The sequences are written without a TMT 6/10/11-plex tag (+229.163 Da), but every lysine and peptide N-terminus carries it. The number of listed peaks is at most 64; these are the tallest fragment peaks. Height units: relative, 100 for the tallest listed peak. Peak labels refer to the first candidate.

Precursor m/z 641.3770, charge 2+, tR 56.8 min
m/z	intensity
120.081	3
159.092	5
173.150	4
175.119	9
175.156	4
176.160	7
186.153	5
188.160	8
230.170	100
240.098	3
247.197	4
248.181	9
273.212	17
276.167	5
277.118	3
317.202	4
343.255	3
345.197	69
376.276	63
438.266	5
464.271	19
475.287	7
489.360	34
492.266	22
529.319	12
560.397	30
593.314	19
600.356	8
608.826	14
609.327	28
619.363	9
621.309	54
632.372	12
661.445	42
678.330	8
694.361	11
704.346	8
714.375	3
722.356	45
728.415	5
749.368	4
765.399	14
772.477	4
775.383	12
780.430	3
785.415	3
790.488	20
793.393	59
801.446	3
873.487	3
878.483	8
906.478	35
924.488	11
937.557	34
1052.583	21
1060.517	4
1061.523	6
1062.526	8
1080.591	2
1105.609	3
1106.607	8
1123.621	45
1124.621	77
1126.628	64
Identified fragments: y1 +K (376.276) | y2 +L (489.360) | y3 +A (560.397) | y4 +T (661.445) | y5 +E (790.488) | y6 +F (937.557) | b1 +D (345.197) | b2 +F (492.266) | b3 +E (621.309) | b4 +T (722.356) | b5 +A (793.393) | b6 +L (906.478) | y5-H2O (772.477) | b4-H2O (704.346) | b5-H2O (775.383) | a1 (317.202) | a2 (464.271) | a3 (593.314) | a4 (694.361) | a5 (765.399) | a6 (878.483) | p-H2O(2+) (632.372) | internal FE (277.118) | F immonium (120.081) | intact tag (230.170)
Suggested sequence: DFETALK
Match probability: 99%
PTMs: only the fixed ones | Theoretical neutral mass: 1280.7382 Da | Precursor error: +1.0 ppm | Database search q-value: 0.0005 | Taxon: Drosophila melanogaster | Observed mass: 1280.739 Da

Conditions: The sample derives from Drosophila melanogaster. Experimental condition: run type: fraction series; strain: w1118; material: thorax (skeletal muscle), male; mixed conditions: age 1 week and 8 weeks; fraction: 15. enzyme=trypsin. Setup: Orbitrap Fusion, HCD.